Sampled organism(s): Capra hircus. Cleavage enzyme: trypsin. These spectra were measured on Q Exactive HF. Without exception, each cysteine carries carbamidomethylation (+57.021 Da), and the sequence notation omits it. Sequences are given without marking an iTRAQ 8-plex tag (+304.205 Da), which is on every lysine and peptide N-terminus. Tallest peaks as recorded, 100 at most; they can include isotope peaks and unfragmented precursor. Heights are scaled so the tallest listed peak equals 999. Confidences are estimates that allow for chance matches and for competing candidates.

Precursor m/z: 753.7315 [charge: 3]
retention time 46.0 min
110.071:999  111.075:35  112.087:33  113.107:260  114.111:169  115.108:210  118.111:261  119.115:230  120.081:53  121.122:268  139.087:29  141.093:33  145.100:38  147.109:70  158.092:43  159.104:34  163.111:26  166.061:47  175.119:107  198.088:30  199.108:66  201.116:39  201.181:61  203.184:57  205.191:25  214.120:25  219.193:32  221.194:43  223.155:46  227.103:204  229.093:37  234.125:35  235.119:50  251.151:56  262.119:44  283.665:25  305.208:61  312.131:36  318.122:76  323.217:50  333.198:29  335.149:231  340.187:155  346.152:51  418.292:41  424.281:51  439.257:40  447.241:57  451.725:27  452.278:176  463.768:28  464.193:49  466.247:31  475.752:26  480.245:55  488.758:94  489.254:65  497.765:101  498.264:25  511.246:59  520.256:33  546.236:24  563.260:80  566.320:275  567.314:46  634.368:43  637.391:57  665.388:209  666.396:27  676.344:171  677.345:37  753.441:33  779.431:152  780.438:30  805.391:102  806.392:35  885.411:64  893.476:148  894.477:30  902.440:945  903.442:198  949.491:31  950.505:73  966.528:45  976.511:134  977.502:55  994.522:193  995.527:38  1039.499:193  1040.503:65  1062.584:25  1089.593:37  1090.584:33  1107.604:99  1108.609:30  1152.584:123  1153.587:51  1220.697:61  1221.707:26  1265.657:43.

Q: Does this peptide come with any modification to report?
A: The answer is no.

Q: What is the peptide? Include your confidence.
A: FNVNNTILHPEIVECR, secure, 99%

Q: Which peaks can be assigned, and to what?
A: 110.071 [H immonium], 111.075 [H immonium M+1], 112.087 [R-17 immonium], 113.107 [reporter ion], 114.111 [reporter ion], 115.108 [reporter ion], 118.111 [reporter ion], 119.115 [reporter ion], 121.122 [reporter ion], 158.092 [y_1-17], 175.119 [y_1], 199.108 [int. PE-28], 214.120 [int. NV], 223.155 [int. LH-28], 227.103 [int. PE], 229.093 [int. NN], 235.119 [int. HP], 251.151 [int. LH], 318.122 [y_2-17], 335.149 [y_2], 340.187 [int. PEI], 424.281 [a_1], 439.257 [int. PEIV], 451.725 [y_7^2], 452.278 [b_1], 464.193 [y_3], 511.246 [y_8-18^2], 520.256 [y_8^2], 546.236 [y_4-17], 563.260 [y_4], 566.320 [b_2], 637.391 [a_3], 665.388 [b_3], 666.396 [b_3 M+1], 676.344 [y_5], 677.345 [y_5 M+1], 779.431 [b_4], 780.438 [b_4 M+1], 805.391 [y_6], 806.392 [y_6 M+1], 885.411 [y_7-17], 893.476 [b_5], 894.477 [b_5 M+1], 902.440 [y_7], 903.442 [y_7 M+1], 966.528 [a_6], 976.511 [b_6-18], 977.502 [b_6-17], 994.522 [b_6], 995.527 [b_6 M+1], 1039.499 [y_8], 1040.503 [y_8 M+1], 1089.593 [b_7-18], 1107.604 [b_7], 1108.609 [b_7 M+1], 1152.584 [y_9], 1153.587 [y_9 M+1], 1220.697 [b_8], 1221.707 [b_8 M+1], 1265.657 [y_10]

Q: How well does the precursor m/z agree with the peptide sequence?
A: From the calculated m/z, 753.7334, an error of -2.6 ppm follows.